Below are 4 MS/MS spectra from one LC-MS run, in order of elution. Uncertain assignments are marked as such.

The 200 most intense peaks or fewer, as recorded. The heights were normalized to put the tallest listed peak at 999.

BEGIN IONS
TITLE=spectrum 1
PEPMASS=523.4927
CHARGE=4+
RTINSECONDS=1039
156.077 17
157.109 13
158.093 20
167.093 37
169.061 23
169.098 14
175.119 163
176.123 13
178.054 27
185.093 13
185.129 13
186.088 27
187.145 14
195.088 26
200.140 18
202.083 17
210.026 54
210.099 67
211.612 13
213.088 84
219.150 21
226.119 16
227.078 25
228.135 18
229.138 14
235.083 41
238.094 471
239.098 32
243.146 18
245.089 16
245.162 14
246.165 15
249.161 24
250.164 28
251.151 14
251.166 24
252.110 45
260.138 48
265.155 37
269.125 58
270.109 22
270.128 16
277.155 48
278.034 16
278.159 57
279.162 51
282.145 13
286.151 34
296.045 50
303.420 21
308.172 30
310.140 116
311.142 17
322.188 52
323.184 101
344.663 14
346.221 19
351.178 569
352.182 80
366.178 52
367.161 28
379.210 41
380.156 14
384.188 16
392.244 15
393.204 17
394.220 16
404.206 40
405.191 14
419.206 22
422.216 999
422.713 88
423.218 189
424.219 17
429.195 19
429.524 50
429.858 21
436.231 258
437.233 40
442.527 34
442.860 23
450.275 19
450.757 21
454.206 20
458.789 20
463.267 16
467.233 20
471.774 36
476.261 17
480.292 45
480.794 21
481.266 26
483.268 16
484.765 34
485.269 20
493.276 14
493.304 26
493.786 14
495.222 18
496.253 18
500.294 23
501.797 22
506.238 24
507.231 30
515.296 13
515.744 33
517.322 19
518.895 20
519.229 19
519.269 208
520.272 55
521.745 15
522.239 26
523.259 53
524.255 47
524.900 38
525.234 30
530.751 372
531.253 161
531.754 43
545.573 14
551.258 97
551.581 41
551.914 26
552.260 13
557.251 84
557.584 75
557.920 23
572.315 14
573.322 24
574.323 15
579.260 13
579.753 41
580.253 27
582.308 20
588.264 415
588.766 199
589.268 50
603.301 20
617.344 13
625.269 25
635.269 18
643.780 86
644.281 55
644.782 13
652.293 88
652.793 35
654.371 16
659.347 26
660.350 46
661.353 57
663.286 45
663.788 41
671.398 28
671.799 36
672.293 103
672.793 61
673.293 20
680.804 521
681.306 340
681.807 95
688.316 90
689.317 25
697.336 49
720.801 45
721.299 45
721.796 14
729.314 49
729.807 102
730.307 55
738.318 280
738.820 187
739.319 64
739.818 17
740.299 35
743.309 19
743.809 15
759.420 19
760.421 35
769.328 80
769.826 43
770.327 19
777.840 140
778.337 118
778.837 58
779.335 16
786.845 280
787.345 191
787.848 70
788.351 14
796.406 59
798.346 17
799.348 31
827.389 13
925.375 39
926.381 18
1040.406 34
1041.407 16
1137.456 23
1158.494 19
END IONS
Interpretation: [Carbamyl]-GHLAPPDGQDSERHDNFR (0.85)
Annotated peaks:
y1-18 157.11
y1-17 158.09
int. AP 169.10
y1 175.12
y1+i 176.12
int. PD-28 185.09
int. LA 185.13
int. GQ 186.09
a2 210.10
b4(2+) 211.61
int. PD 213.09
b2 238.09
b2+i 239.10
int. HL 251.15
b5(2+) 260.14
int. PDG 270.11
y6(3+) 282.15
int. ER 286.15
int. PPD 310.14
int. PPD+i 311.14
y2 322.19
a3 323.18
y5(2+) 344.66
b3 351.18
b3+i 352.18
b7(2+) 366.18
int. PPDG 367.16
a4 394.22
b4-18 404.21
y3-17 419.21
b4 422.22
b4+i 423.22
b4+2i 424.22
y3 436.23
y3+i 437.23
y11(3+) 454.21
int. PPDGQ 495.22
b10-18(2+) 507.23
b5 519.27
b5+i 520.27
y8-18(2+) 521.75
y8(2+) 530.75
y8(2+)+i 531.25
y8(2+)+2i 531.75
y4 551.26
y4+i 552.26
y14(3+) 557.25
y14(3+)+i 557.58
y14(3+)+2i 557.92
y9-18(2+) 579.26
y9-17(2+) 579.75
y9-17(2+)+i 580.25
y9(2+) 588.26
y9(2+)+i 588.77
y9(2+)+2i 589.27
y10-17(2+) 643.78
y10-17(2+)+i 644.28
y10-17(2+)+2i 644.78
y10(2+) 652.29
y10(2+)+i 652.79
y11-18(2+) 671.80
y11-17(2+) 672.29
y11-17(2+)+i 672.79
y11-17(2+)+2i 673.29
y11(2+) 680.80
y11(2+)+i 681.31
y11(2+)+2i 681.81
y5 688.32
y5+i 689.32
y12-18(2+) 729.31
y12-17(2+) 729.81
y12-17(2+)+i 730.31
y12(2+) 738.32
y12(2+)+i 738.82
y12(2+)+2i 739.32
y12(2+)+3i 739.82
y13-18(2+) 777.84
y13-18(2+)+i 778.34
y13-18(2+)+2i 778.84
y13-18(2+)+3i 779.34
y13(2+) 786.85
y13(2+)+i 787.35
y13(2+)+2i 787.85
y13(2+)+3i 788.35
y6-17 827.39
y9-17 1158.49

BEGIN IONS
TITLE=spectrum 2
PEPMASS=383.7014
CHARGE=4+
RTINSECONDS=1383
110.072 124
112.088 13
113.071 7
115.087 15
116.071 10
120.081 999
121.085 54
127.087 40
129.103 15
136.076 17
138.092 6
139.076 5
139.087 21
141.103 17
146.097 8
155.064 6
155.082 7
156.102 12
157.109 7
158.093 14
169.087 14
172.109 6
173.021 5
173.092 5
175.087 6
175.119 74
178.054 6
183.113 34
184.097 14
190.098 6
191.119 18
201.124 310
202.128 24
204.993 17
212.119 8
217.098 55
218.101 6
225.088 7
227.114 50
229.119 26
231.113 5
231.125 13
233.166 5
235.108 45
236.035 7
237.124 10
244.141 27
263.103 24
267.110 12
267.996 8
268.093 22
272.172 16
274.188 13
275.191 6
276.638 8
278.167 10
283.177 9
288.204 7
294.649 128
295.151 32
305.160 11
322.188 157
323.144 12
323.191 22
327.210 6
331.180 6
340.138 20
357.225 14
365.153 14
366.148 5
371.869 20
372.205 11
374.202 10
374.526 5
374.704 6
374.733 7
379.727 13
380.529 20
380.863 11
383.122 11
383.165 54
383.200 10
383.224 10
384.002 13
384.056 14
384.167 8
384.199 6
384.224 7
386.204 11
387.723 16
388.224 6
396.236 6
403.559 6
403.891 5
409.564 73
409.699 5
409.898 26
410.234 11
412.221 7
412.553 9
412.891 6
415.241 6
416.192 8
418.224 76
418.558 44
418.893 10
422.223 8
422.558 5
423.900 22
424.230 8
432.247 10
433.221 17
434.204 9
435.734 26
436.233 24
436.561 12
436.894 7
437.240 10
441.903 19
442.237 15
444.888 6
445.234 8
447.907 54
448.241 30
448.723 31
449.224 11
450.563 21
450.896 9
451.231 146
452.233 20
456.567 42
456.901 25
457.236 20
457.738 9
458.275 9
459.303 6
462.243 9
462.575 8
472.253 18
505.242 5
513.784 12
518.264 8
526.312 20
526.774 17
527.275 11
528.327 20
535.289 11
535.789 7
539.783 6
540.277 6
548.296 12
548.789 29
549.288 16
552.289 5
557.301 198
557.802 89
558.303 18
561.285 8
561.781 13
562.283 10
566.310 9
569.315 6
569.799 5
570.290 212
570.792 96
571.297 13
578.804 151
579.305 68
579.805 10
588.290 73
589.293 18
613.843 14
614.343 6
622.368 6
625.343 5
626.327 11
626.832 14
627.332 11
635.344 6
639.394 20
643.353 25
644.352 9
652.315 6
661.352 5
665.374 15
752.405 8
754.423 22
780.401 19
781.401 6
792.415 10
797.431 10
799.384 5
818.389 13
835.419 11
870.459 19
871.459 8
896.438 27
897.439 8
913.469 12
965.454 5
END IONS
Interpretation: no confident match

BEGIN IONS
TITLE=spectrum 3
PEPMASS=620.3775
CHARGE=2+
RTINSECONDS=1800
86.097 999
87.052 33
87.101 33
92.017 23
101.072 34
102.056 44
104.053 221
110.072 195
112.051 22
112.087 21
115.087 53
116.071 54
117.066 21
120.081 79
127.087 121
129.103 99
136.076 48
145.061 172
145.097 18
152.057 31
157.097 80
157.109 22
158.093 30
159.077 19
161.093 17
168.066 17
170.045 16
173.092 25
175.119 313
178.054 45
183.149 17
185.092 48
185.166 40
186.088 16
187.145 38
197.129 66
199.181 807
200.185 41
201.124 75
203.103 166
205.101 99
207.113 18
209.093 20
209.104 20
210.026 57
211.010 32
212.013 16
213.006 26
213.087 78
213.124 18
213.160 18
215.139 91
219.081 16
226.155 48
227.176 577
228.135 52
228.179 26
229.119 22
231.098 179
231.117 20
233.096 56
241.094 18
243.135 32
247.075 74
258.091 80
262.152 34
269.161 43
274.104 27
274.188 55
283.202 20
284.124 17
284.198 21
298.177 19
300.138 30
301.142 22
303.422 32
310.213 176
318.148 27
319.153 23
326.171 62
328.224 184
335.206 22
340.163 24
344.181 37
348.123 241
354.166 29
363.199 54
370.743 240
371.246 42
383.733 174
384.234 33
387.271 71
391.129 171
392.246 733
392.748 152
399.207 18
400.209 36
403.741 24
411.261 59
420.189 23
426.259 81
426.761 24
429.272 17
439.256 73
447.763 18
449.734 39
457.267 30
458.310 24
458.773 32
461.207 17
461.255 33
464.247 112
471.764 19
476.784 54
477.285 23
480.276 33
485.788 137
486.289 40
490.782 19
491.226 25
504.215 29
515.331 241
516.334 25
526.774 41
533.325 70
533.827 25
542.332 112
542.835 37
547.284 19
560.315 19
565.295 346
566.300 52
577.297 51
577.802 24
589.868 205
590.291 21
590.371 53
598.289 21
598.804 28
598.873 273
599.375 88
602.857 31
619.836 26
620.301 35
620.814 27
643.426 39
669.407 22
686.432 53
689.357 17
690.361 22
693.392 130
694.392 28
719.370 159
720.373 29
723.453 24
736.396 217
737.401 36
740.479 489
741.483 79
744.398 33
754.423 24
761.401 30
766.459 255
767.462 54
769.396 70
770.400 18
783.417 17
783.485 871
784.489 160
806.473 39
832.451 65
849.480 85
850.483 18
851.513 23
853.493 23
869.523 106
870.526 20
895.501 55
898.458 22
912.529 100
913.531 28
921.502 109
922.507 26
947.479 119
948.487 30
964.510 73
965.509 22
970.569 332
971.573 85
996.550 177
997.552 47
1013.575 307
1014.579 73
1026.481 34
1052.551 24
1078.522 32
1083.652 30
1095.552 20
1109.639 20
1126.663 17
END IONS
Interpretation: ILTEPK[Carbamyl]GALVR (0.90)
Annotated peaks:
imm. L/I 86.10
imm. L/I+i 87.10
imm. E 102.06
imm. R-17 112.09
y1-18 157.11
y1-17 158.09
y1 175.12
int. LV-28 185.17
int. LT-28 187.15
int. LT-18 197.13
a2 199.18
a2+i 200.19
int. TE-28 203.10
int. TE-18 213.09
int. LV 213.16
int. LT 215.14
b2 227.18
b2+i 228.18
int. TE 231.10
int. PK[Carbamyl] 269.16
y2 274.19
int. ALV 284.20
b3-18 310.21
int. LTE-18 326.17
b3 328.22
y6-17(2+) 335.21
int. LTE 344.18
y7-17(2+) 383.73
y7-17(2+)+i 384.23
y3 387.27
y7(2+) 392.25
y7(2+)+i 392.75
a4 429.27
b4-18 439.26
y8-18(2+) 447.76
b4 457.27
y4 458.31
y5 515.33
y5+i 516.33
b10(2+) 533.33
b10(2+)+i 533.83
y6-17 669.41
y6 686.43
y7-17 766.46
y7-17+i 767.46
y7 783.49
y7+i 784.49
y8-17 895.50
y8 912.53
y8+i 913.53
y9-17 996.55
y9-17+i 997.55
y9 1013.58
y9+i 1014.58
y10-17 1109.64
y10 1126.66

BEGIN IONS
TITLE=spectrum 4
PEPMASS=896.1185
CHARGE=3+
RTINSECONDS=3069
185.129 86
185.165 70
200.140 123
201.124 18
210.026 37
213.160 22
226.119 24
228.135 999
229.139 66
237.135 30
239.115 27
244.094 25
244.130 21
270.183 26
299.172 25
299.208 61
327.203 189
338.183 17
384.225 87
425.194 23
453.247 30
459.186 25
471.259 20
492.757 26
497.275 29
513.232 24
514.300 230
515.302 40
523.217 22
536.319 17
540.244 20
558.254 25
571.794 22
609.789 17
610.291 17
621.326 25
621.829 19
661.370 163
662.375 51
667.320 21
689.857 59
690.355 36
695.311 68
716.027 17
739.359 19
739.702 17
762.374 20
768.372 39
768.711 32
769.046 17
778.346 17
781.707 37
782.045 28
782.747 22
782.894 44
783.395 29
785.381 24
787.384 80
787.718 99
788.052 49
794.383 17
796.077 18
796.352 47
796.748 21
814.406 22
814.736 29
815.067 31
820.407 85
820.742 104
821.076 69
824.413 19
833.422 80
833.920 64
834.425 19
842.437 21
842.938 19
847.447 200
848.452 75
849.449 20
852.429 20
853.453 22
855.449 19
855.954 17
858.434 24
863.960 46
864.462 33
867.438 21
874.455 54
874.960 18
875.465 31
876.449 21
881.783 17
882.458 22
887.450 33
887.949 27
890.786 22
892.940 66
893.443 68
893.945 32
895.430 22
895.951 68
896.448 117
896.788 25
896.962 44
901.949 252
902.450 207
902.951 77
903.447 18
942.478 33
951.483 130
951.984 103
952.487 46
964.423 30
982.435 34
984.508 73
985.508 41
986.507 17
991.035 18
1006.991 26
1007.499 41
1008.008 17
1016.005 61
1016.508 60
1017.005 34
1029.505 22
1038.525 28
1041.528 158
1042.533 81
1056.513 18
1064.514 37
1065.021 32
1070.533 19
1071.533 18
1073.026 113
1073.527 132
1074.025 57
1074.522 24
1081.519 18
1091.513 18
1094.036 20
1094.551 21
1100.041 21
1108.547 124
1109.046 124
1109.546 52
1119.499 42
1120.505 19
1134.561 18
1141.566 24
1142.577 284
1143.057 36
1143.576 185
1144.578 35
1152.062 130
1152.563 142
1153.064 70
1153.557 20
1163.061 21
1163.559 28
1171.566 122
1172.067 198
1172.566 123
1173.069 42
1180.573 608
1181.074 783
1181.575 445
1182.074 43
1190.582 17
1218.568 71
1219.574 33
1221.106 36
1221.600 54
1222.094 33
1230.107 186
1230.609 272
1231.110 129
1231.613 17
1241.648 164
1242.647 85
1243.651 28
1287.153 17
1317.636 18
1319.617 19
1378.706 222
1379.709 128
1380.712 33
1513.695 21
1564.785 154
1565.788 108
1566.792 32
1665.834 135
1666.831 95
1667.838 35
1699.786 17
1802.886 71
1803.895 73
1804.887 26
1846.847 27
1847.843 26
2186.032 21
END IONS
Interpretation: [Carbamyl]-ALVGSANEVHTWHVTGHWFPLER (0.85)
Annotated peaks:
int. LV-28 185.17
a2 200.14
int. VT 201.12
int. LV 213.16
int. VGS-18 226.12
b2 228.14
b2+i 229.14
int. VH 237.14
int. HT 239.12
int. NE 244.09
int. VGS 244.13
int. LVG 270.18
a3 299.21
b3 327.20
int. VHT 338.18
b4 384.23
int. HTW 425.19
b5-18 453.25
b5 471.26
y7(2+) 492.76
y4-17 497.28
y4 514.30
y4+i 515.30
y9(2+) 571.79
y10(2+) 621.33
y10(2+)+i 621.83
y5 661.37
y5+i 662.38
y11(2+) 689.86
y11(2+)+i 690.36
y12(2+) 782.89
y12(2+)+i 783.40
b8 785.38
y20(3+) 787.38
y20(3+)+i 787.72
y20(3+)+2i 788.05
b15-18(2+) 814.41
y21(3+) 820.41
y21(3+)+i 820.74
y21(3+)+2i 821.08
y13-18(2+) 824.41
y13(2+) 833.42
y13(2+)+i 833.92
y13(2+)+2i 834.43
y6 847.45
y6+i 848.45
y6+2i 849.45
y14-18(2+) 892.94
y14-18(2+)+i 893.44
y14-18(2+)+2i 893.95
y14(2+) 901.95
y14(2+)+i 902.45
y14(2+)+2i 902.95
y14(2+)+3i 903.45
y15-18(2+) 942.48
y15(2+) 951.48
y15(2+)+i 951.98
y15(2+)+2i 952.49
y7 984.51
y7+i 985.51
y7+2i 986.51
y16-18(2+) 1006.99
y16-17(2+) 1007.50
y16-17(2+)+i 1008.01
y16(2+) 1016.01
y16(2+)+i 1016.51
y16(2+)+2i 1017.01
y8 1041.53
y8+i 1042.53
y17-17(2+) 1064.51
y17-17(2+)+i 1065.02
y17(2+) 1073.03
y17(2+)+i 1073.53
y17(2+)+2i 1074.03
y17(2+)+3i 1074.52
y18-17(2+) 1100.04
y18(2+) 1108.55
y18(2+)+i 1109.05
y18(2+)+2i 1109.55
y9 1142.58
y19-18(2+) 1143.06
y9+i 1143.58
y9+2i 1144.58
y19(2+) 1152.06
y19(2+)+i 1152.56
y19(2+)+2i 1153.06
y19(2+)+3i 1153.56
y20-18(2+) 1171.57
y20-17(2+) 1172.07
y20-17(2+)+i 1172.57
y20-17(2+)+2i 1173.07
y20(2+) 1180.57
y20(2+)+i 1181.07
y20(2+)+2i 1181.58
y20(2+)+3i 1182.07
y21-18(2+) 1221.11
y21-18(2+)+i 1221.60
y21-18(2+)+2i 1222.09
y21(2+) 1230.11
y21(2+)+i 1230.61
y21(2+)+2i 1231.11
y21(2+)+3i 1231.61
y10 1241.65
y10+i 1242.65
y10+2i 1243.65
y11 1378.71
y11+i 1379.71
y11+2i 1380.71
y12 1564.79
y12+i 1565.79
y12+2i 1566.79
y13 1665.83
y13+i 1666.83
y13+2i 1667.84
y14 1802.89
y14+i 1803.90
y14+2i 1804.89

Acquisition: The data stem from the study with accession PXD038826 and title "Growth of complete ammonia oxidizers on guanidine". Organism(s): Candidatus Nitrospira inopinata. The sample was digested using trypsin. The fragmentation method was HCD, and the measurements were made on Q Exactive HF.